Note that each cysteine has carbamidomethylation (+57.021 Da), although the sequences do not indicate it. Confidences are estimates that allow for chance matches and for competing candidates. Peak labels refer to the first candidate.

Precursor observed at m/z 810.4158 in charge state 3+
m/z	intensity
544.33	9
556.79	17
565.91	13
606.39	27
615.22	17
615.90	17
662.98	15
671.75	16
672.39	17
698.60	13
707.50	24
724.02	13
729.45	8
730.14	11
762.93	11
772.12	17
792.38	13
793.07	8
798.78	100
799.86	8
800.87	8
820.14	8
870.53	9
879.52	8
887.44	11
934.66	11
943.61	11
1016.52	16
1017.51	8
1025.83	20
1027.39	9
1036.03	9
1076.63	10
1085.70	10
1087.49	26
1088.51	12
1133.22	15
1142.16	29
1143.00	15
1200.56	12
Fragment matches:
ion	m/z
y5	544.33
y6 +Q	672.39
y8 +NT	887.44
y9 +E	1016.52
y10 +A	1087.49
y11 +I	1200.56
y19 2+	1025.83
b10 2+	565.91
b11 2+ +V	615.22
b12 2+ +I	671.75
b13 2+ +A	707.50
b14 2+ +E	772.12
b16 2+ +NT	879.52
b17 2+ +Q	943.61
b19 2+ +GQ	1036.03
b11-H2O 2+	606.39
b12-H2O 2+	662.98
b14-H2O 2+	762.93
b15-H2O 2+	820.14
b20-H2O 2+	1076.63
b21-H2O 2+	1133.22
y9 iso1	1017.51
y10 iso1	1088.51
Rank 1: ELHDLAGQHEVIAENTQGQVIK
Reliability: near certain, 99%
Error: -3.7 ppm
Explained intensity: 53%
Backbone bonds with an ion: 9 of 21
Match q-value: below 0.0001

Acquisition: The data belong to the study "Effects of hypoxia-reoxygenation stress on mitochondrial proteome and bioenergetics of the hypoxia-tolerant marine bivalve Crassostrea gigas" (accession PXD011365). The sample was sourced from Magallana gigas. Sample conditions: material: gill mitochondria; extract: phosphoprotein-enriched mitochondrial proteins. For digestion, trypsin was used. Fragment tolerance: 0.5 m/z.